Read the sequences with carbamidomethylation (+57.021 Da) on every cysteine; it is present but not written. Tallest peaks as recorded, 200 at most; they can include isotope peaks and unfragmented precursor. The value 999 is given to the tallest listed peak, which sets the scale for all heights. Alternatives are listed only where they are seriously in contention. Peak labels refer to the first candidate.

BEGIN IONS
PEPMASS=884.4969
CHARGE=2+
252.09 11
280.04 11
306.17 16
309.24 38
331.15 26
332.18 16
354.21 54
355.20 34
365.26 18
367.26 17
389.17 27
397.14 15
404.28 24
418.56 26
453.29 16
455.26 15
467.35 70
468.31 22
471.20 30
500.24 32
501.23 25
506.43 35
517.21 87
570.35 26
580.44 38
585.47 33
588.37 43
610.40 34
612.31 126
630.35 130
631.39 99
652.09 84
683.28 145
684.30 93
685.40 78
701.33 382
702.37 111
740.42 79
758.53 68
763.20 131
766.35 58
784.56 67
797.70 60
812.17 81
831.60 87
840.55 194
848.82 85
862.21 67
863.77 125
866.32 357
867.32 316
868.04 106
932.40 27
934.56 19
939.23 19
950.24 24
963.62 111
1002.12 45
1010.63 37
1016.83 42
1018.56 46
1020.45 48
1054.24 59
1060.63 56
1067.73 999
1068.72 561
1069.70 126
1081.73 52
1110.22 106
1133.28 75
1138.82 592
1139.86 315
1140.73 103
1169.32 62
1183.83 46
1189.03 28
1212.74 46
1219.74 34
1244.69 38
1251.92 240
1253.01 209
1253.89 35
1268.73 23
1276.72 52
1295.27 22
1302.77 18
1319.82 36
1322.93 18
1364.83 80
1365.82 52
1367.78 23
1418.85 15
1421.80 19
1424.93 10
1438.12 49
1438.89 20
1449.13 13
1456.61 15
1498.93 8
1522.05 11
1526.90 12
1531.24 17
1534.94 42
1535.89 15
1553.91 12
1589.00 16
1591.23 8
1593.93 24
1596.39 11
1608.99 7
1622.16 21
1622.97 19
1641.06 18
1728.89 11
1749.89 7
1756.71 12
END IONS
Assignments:
y4 404.28
y6 +AL 588.37
y8 +AV 758.53
y11 +PLV 1067.73
y12 +A 1138.82
y13 +L 1251.92
b3 +DSQ 331.15
b5 +DA 517.21
b6 +L 630.35
b7 +A 701.33
b10 +PLV 1010.63
b11 +A 1081.73
b14 +VAL 1364.83
b15 +G 1421.80
b16 +L 1534.94
y9-NH3 840.55
b5-NH3 500.24
b6-H2O 612.31
b7-H2O 683.28
a17 1593.93
b7 iso1 702.37
y11 iso1 1068.72
y12 iso1 1139.86
y13 iso1 1253.01
b14 iso1 1365.82
b16 iso1 1535.89
Leading candidate: DSQDALAPLVAVALGLSK
Chance of being right: 99%
Chemical formula: C78H134N20O26
Precursor error: +0.8 ppm
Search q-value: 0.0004
Observed mass: 1766.979 Da
Order not fixed by the main ion series: D1-Q3, D4-A5, P8-V10, A13-L14, S17-K18

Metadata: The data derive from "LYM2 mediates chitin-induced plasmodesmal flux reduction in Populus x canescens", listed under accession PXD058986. Organism of origin: Populus tremula x Populus alba. The protein sample was treated with trypsin for digestion. Spectra from LTQ Orbitrap Velos. Low-resolution MS/MS; allow 0.5 m/z on fragment masses.